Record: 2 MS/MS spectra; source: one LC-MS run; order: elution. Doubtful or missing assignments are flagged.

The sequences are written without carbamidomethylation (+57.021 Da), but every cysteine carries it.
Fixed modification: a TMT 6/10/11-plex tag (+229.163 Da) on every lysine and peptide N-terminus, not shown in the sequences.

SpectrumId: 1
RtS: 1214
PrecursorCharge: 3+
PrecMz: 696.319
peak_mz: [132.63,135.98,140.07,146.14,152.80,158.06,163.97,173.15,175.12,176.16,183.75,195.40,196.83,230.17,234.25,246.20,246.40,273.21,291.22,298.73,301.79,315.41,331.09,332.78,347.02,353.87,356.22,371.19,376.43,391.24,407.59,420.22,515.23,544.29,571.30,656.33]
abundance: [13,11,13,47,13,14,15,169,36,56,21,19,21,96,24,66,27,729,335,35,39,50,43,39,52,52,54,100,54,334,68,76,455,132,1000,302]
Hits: none found

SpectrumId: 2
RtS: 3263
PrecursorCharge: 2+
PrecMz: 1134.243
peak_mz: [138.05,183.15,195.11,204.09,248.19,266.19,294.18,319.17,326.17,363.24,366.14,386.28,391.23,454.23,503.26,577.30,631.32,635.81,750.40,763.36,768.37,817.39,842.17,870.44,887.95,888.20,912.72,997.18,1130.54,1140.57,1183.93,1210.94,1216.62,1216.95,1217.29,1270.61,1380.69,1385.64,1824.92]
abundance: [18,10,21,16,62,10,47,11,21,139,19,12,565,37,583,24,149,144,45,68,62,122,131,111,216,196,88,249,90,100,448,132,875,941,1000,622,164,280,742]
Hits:
1) IPLVPSKVSVIKGSR	toss-up, 60%
2) something else	toss-up, 40%
Explained peaks: 319.17 y(3)

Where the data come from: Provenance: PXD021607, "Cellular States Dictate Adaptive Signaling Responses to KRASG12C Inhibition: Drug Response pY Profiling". The material is from Homo sapiens. Cells lysed in denaturing buffer, reduced/alkylated, trypsin digested, desalted; anti-phosphotyrosine (pY-1000) immunoprecipitation, TMT labelling, IMAC enrichment; nanoLC-MS/MS on Q Exactive HF-X with TMT quantification. Conditions of this sample: material: KRAS G12C lung cancer cell lines; genotype: KRAS G12C; extract: phosphotyrosine peptide enrichment (anti-pY-1000 and IMAC). Digestion of the proteins employed trypsin.